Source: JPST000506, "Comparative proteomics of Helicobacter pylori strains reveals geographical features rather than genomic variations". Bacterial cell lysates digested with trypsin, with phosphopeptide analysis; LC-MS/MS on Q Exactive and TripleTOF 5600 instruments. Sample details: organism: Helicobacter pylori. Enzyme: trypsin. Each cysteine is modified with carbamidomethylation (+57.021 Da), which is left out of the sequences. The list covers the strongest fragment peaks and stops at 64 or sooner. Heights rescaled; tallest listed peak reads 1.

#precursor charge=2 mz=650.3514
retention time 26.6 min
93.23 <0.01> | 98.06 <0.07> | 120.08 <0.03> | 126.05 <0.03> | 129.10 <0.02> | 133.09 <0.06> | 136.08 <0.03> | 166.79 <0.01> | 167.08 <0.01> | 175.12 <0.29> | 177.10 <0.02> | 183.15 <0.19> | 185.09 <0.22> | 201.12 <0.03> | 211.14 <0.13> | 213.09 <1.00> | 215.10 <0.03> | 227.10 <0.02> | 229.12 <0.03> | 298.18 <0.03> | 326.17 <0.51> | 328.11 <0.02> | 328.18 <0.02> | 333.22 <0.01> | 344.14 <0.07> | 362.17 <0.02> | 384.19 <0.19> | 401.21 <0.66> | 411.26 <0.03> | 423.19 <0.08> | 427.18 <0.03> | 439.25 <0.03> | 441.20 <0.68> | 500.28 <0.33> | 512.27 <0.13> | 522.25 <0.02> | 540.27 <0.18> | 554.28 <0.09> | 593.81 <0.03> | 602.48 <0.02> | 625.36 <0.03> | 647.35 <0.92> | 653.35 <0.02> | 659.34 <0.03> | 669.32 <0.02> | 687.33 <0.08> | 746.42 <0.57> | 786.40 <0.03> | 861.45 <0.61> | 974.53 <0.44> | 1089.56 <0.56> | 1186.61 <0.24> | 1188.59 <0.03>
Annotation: y1 = 175.12; y3 = 401.21; y4 = 500.28; y5 = 647.35; y6 = 746.42; y7 = 861.45; y8 = 974.53; y9 = 1089.56; y10 = 1186.61; y10++ = 593.81; b2 = 211.14; b3 = 326.17; b4 = 439.25; b5 = 554.28; b6 = 653.35; y3-NH3 = 384.19; a2 = 183.15; a3 = 298.18; a4 = 411.26; a6 = 625.36; int. PD-CO = 185.09; int. DL-CO = 201.12; int. PD = 213.09; int. DV = 215.10; int. PE = 227.10; int. DL = 229.12; int. LDV = 328.18; int. DLD = 344.14; int. DVF = 362.17; int. PDLD = 441.20; int. PDLDV = 540.27; int. PDLDVF = 687.33; Imm-F = 120.08
Candidate: IPDLDVFVPER, probability 99%
PTMs: none
Mass error: +0.9 ppm
Share of listed intensity explained: 92%
Taxon: Helicobacter pylori
Neutral mass: 1298.688 Da
Residues whose order the peaks leave open: P9-E10